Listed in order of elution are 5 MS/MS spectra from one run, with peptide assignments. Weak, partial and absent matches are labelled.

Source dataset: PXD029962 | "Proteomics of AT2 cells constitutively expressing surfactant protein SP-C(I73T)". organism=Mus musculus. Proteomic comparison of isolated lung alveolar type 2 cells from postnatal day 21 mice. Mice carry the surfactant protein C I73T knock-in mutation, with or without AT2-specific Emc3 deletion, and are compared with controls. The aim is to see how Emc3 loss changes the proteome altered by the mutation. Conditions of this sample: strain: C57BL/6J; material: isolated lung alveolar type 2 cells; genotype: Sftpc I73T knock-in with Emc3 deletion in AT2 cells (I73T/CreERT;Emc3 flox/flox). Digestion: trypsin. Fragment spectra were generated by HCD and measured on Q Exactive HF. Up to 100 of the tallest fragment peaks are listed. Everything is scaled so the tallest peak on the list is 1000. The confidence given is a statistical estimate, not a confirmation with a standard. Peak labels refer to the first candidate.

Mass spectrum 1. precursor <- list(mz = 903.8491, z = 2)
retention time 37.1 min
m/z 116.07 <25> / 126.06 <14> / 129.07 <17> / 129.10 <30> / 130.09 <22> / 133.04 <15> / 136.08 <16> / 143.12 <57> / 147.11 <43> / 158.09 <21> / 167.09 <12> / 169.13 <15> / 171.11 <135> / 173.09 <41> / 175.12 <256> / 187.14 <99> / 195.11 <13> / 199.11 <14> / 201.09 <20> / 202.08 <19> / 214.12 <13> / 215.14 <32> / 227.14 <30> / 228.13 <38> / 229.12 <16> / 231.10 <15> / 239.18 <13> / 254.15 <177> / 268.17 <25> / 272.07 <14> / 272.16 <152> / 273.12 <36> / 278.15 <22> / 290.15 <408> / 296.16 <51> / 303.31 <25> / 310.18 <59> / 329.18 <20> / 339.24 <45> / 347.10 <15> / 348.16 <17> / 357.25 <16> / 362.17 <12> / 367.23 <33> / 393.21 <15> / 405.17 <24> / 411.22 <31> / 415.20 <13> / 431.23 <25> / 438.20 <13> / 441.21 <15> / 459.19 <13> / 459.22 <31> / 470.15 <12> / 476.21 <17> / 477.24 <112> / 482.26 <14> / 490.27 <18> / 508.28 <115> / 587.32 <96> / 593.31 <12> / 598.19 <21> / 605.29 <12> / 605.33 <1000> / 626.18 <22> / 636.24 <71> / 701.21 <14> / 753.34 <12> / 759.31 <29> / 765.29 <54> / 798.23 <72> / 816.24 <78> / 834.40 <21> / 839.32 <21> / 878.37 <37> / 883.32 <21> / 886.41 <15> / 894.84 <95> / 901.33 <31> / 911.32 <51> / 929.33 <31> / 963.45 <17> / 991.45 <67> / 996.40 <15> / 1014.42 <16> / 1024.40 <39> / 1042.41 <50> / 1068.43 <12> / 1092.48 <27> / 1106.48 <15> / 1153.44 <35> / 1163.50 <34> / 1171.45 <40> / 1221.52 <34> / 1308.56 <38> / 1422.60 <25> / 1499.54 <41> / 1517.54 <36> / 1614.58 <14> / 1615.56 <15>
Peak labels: 175.12 [y1 +R] | 290.15 [y2 +D] | 405.17 [y3 +D] | 476.21 [y4 +A] | 636.24 [y5 +C(cam)] | 765.29 [y6 +E] | 878.37 [y7 +L] | 991.45 [y8 +L] | 1106.48 [y9 +D] | 1163.50 [y10 +G] | 759.31 [y12(2+) +C(cam)H(cam)] | 839.32 [y13(2+) +C(cam)] | 701.21 [b5] | 816.24 [b6 +D] | 929.33 [b7 +L] | 1042.41 [b8 +L] | 1171.45 [b9 +E] | 1517.54 [b12 +C(cam)AD] | 158.09 [y1-NH3] | 273.12 [y2-NH3] | 459.19 [y4-NH3] | 272.07 [b2-H2O] | 626.18 [b4-H2O] | 798.23 [b6-H2O] | 911.32 [b7-H2O] | 1024.40 [b8-H2O] | 1153.44 [b9-H2O] | 1499.54 [b12-H2O] | 1614.58 [b13-H2O] | 901.33 [a7] | 1014.42 [a8] | 894.84 [p-H2O(2+)] | 347.10 [C(cam)AD internal] | 133.04 [C(cam) immonium]
Best match: EC(cam)C(cam)H(cam)GDLLEC(cam)ADDR, probability 0.75

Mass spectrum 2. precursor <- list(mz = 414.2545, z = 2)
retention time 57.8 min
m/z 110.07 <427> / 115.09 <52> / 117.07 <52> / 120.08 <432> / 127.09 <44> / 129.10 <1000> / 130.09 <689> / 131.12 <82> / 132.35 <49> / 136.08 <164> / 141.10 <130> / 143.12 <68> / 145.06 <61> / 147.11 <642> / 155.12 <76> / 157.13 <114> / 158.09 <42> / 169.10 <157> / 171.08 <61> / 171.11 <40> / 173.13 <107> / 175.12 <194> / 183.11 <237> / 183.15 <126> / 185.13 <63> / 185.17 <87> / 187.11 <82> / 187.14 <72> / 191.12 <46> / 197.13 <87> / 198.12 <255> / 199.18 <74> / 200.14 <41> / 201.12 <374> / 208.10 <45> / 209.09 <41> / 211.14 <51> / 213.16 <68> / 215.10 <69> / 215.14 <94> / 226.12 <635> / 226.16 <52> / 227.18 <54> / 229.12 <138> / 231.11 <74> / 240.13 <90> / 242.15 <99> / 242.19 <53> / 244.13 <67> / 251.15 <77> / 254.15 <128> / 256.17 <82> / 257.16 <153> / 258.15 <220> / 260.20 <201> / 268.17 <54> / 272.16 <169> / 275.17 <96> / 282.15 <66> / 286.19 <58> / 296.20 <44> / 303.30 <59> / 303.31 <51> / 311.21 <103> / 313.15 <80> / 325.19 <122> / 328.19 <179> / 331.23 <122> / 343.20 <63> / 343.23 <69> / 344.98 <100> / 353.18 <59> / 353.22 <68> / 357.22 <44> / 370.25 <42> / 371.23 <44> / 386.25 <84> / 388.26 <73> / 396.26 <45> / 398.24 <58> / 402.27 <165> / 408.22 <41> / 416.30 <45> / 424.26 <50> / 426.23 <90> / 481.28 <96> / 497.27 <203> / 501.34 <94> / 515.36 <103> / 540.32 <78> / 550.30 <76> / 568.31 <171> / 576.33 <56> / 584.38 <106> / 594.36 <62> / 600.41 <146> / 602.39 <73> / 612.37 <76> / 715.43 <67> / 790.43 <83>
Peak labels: 147.11 [y1 +K] | 260.20 [y2 +L] | 331.23 [y3 +A] | 402.27 [y4 +A] | 515.36 [y5 +L] | 584.38 [y6 +S(-h2o)] | 145.06 [b2 +SG] | 244.13 [b3 +V] | 313.15 [b4 +S(-h2o)] | 426.23 [b5 +L] | 497.27 [b6 +A] | 568.31 [b7 +A] | 129.10 [y1-H2O] | 130.09 [y1-NH3] | 242.19 [y2-H2O] | 226.12 [b3-H2O] | 408.22 [b5-H2O] | 550.30 [b7-H2O] | 117.07 [a2] | 398.24 [a5] | 540.32 [a7] | 254.15 [S(-h2o)LA internal] | 256.17 [LAA internal] | 325.19 [S(-h2o)LAA internal] | 353.22 [VS(-h2o)LA internal]
Best match: SGVS(-h2o)LAALK, probability 0.50; else S(-h2o)GVSLAALK, probability 0.35

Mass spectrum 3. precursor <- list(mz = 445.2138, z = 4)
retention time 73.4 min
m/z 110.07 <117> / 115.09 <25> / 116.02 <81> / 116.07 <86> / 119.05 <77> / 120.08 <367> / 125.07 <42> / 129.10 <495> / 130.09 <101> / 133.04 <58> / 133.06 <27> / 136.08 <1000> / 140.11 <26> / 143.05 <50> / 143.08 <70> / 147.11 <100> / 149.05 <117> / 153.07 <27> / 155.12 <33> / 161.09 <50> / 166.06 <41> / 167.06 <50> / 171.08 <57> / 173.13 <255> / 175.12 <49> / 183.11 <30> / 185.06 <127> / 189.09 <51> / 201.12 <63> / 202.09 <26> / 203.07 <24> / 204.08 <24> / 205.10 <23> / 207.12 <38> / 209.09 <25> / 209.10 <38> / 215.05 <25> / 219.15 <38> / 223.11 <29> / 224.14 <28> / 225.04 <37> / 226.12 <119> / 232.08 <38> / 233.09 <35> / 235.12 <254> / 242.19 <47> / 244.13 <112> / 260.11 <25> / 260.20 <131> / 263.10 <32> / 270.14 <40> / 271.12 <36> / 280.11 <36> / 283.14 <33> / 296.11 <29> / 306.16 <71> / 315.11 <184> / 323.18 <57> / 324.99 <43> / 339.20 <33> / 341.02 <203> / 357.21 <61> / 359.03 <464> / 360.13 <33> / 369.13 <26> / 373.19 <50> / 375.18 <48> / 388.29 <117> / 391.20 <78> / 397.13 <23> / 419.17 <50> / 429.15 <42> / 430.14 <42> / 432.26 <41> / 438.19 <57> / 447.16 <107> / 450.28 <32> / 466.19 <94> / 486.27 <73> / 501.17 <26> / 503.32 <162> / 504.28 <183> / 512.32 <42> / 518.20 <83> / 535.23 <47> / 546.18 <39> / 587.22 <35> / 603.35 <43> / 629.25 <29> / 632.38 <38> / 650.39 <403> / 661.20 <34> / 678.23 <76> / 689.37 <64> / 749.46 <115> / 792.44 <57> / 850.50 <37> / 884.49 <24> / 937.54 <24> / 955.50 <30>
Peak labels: 147.11 [y1 +K] | 260.20 [y2 +L] | 388.29 [y3 +K] | 503.32 [y4 +D] | 650.39 [y5 +F] | 749.46 [y6 +V] | 850.50 [y7 +T] | 937.54 [y8 +S] | 447.16 [b4] | 518.20 [b5 +A] | 678.23 [b6 +C(cam)] | 129.10 [y1-H2O] | 130.09 [y1-NH3] | 242.19 [y2-H2O] | 632.38 [y5-H2O] | 429.15 [b4-H2O] | 629.25 [b11-H2O(2+)] | 185.06 [a2] | 419.17 [a4] | 306.16 [PHA internal] | 357.21 [DKL internal] | 369.13 [HAC(cam) internal] | 391.20 [FDK internal] | 466.19 [PHAC(cam) internal] | 504.28 [FDKL internal] | 110.07 [H immonium] | 120.08 [F immonium] | 133.04 [C(cam) immonium] | 136.08 [Y immonium]
Best match: D(-h2o)DPHAC(cam)YSTVFDKLK, probability 0.45; else DD(-h2o)PHAC(cam)YSTVFDKLK, probability 0.45
Source protein: Albumin (ALB, P02769)

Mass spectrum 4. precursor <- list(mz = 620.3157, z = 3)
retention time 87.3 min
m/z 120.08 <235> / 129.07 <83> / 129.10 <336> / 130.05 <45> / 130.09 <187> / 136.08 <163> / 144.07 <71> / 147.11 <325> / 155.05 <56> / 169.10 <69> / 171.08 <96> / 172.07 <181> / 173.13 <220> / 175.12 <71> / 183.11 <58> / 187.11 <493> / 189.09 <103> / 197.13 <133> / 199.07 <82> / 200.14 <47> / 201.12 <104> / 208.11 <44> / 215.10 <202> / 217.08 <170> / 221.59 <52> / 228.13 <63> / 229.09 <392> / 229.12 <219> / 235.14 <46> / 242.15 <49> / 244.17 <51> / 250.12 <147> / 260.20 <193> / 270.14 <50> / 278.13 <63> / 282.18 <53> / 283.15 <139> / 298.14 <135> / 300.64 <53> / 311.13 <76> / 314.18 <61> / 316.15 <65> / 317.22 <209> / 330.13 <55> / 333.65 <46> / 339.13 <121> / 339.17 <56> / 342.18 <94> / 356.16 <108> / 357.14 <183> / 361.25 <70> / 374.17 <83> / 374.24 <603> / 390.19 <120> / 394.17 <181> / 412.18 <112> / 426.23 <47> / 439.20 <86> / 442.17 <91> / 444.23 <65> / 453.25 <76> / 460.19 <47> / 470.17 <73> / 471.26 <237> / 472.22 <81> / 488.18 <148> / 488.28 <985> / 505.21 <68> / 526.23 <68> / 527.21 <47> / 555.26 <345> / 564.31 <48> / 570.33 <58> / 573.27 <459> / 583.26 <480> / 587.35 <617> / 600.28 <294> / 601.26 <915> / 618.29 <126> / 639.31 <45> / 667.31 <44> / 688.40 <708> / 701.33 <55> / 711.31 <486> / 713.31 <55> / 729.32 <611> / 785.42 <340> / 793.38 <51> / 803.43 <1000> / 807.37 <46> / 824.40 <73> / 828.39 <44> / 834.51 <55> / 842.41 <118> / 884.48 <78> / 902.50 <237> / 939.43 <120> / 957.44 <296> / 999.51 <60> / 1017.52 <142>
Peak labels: 147.11 [y1 +K] | 260.20 [y2 +L] | 317.22 [y3 +G] | 374.24 [y4 +G] | 488.28 [y5 +N] | 587.35 [y6 +V] | 688.40 [y7 +T] | 803.43 [y8 +D] | 902.50 [y9 +V] | 1017.52 [y10 +D] | 842.41 [b8] | 957.44 [b9 +D] | 129.10 [y1-H2O] | 130.09 [y1-NH3] | 471.26 [y5-NH3] | 570.33 [y6-NH3] | 785.42 [y8-H2O] | 884.48 [y9-H2O] | 999.51 [y10-H2O] | 824.40 [b8-H2O] | 939.43 [b9-H2O] | 228.13 [GGL internal] | 229.09 [NGG internal] | 298.14 [VDT-H2O internal] | 316.15 [VDT internal] | 330.13 [DVD internal] | 342.18 [NGGL internal]
Best match: EGS(-h2o)VM(ox)LQVDVDTVNGGLK, probability 0.55; else E(-h2o)GSVM(ox)LQVDVDTVNGGLK, probability 0.25
Source protein: Selenium-binding protein 2 (Selenbp2, Q63836)

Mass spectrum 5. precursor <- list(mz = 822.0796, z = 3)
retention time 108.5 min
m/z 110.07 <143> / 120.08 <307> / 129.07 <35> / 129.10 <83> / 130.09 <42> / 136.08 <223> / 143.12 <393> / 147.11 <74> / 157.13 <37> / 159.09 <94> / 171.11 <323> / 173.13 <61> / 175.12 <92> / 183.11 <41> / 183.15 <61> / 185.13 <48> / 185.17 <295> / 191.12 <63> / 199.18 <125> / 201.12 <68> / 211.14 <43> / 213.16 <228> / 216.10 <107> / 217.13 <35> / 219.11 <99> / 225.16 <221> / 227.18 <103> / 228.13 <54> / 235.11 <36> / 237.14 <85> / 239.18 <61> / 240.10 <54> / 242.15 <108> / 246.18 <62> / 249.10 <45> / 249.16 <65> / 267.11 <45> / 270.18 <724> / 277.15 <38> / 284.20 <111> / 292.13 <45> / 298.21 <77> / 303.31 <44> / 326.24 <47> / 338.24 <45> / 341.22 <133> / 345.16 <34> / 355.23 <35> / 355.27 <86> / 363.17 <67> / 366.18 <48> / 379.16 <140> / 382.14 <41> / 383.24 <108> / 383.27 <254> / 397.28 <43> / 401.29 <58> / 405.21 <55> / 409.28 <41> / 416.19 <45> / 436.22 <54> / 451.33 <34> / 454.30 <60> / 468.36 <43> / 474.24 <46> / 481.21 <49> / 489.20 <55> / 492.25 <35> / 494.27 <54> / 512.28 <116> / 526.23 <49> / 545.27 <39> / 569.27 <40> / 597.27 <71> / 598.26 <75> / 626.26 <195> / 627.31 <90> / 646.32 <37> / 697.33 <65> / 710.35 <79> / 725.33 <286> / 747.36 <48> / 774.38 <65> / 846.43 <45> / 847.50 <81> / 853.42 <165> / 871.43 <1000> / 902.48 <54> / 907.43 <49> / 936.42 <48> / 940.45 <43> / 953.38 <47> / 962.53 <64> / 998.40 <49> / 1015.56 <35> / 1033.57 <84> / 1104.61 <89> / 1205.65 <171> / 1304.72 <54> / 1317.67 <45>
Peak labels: 147.11 [y1 +K] | 246.18 [y2 +V] | 383.24 [y3 +H] | 512.28 [y4 +E] | 627.31 [y5 +D] | 774.38 [y6 +F] | 871.43 [y7 +P] | 436.22 [y7(2+)] | 171.11 [b2 +GL] | 242.15 [b3 +A] | 355.23 [b4 +L] | 129.10 [y1-H2O] | 130.09 [y1-NH3] | 494.27 [y4-H2O] | 853.42 [y7-H2O] | 143.12 [a2] | 298.21 [LAL internal] | 345.16 [FSQ-H2O internal] | 363.17 [FSQ internal] | 366.18 [EHV internal] | 379.16 [SQY internal] | 382.14 [DEH internal] | 405.21 [QYL internal] | 481.21 [DEHV internal] | 489.20 [PFDE internal] | 492.25 [SQYL internal] | 526.23 [FSQY internal] | 626.26 [PFDEH internal] | 725.33 [PFDEHV internal] | 110.07 [H immonium] | 120.08 [F immonium] | 136.08 [Y immonium]
Best match: GLALIAFSQYLQQC(cam)PFDEHVK, probability 0.75